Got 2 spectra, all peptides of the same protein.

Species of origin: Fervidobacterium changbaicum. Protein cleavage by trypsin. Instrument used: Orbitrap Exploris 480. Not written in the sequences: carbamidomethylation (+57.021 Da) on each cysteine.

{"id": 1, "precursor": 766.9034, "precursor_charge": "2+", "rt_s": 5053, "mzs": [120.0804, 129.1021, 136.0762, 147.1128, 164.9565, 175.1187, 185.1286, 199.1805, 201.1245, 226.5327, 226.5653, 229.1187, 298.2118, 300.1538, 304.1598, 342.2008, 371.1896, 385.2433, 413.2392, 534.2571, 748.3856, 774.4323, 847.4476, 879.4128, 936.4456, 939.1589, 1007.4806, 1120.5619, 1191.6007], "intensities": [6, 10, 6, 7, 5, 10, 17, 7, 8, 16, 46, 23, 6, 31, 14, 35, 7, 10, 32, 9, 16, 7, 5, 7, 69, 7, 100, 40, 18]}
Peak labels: y1 (175.1187), y2 (304.1598), y4 (534.2571), y6 (748.3856), y7 (879.4128), y8 (936.4456), y9 (1007.4806), y10 (1120.5619), y11 (1191.6007), b2 (229.1187), b3 (342.2008), b4 (413.2392), a2 (201.1245), a4 (385.2433), int. LA (185.1286), int. LAI (298.2118), int. DLA (300.1538)
Match: IDLAIAGMTITEER
Estimated confidence: 99%
Other possibilities: none close

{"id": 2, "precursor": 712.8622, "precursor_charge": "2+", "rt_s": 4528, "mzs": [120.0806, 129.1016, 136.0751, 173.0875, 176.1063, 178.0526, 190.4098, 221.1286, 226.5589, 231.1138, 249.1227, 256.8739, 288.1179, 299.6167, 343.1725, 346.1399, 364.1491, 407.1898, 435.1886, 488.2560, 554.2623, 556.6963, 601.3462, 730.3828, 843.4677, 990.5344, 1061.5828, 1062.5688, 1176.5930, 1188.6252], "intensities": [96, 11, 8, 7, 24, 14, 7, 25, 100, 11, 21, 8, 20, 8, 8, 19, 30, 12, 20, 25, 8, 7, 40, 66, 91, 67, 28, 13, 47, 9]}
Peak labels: y4 (488.2560), y5 (601.3462), y6 (730.3828), y7 (843.4677), y8 (990.5344), y10 (1176.5930), b2 (249.1227), b3 (364.1491), b4 (435.1886), y3-NH3 (343.1725), b2-H2O (231.1138), b3-H2O (346.1399), a2 (221.1286), a4 (407.1898), int. TDA (288.1179), immonium F (120.0806)
Match: FTDAFLELQNAR
Estimated confidence: 99%
Other possibilities: none close

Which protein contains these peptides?
Basic amino acid ABC transporter substrate-binding protein (CBS1_03555, A0ABX5QR36).

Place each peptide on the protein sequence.
IDLAIAGMTITEER (92-105), FTDAFLELQNAR (169-180).

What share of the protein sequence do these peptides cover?
26 out of 250 residues (10%).